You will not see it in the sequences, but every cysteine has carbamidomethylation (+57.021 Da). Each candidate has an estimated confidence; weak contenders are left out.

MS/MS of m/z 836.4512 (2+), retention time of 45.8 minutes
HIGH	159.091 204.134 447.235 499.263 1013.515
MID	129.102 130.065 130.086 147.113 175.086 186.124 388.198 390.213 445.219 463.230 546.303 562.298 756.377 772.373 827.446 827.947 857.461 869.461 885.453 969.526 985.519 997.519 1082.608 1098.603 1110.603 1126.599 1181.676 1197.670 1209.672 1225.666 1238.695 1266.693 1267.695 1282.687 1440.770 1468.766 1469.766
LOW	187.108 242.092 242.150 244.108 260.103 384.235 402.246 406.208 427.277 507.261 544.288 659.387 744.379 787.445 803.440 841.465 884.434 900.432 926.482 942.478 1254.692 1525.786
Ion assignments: 147.11 (y1 +K) | 204.13 (y2 +G) | 390.21 (y3 +W) | 447.24 (y4 +G) | 546.30 (y5 +V) | 659.39 (y6 +I) | 787.45 (y8 +GA) | 384.24 (b3 +INR) | 499.26 (b4 +D) | 772.37 (b6 +W[+15.9949]A) | 885.45 (b7 +I) | 942.48 (b8 +G) | 1013.52 (b9 +A) | 507.26 (b9^2) | 1126.60 (b10 +I) | 1225.67 (b11 +V) | 1282.69 (b12 +G) | 1468.77 (b13 +W) | 1525.79 (b14 +G) | 129.10 (y1-H2O) | 130.09 (y1-NH3) | 186.12 (y2-H2O) | 187.11 (y2-NH3) | 463.23 (b8-NH3^2) | 744.38 (a6) | 857.46 (a7) | 985.52 (a9) | 1098.60 (a10) | 1197.67 (a11) | 1254.69 (a12) | 1440.77 (a13) | 827.45 (precursor-H2O^2) | 242.15 (internal AIG) | 244.11 (internal GW) | 159.09 (Imm-W) | 827.95 (precursor-H2O^2 isotope) | 1469.77 (b13 isotope)
Proposed peptides:
* INRDW[+15.9949]AIGAIVGWGK, probability 70%

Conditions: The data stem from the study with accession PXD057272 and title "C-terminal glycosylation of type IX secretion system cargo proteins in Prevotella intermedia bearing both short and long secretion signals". The sample analysed here came from Prevotella intermedia ATCC 25611 = DSM 20706. Conditions of this sample: strain: ATCC 25611; medium: brain-heart infusion and tryptic soy broth with hemin, vitamin K and cysteine; time: 24 h growth. Digestion was done with trypsin. The instrument in this experiment was Orbitrap Fusion Lumos.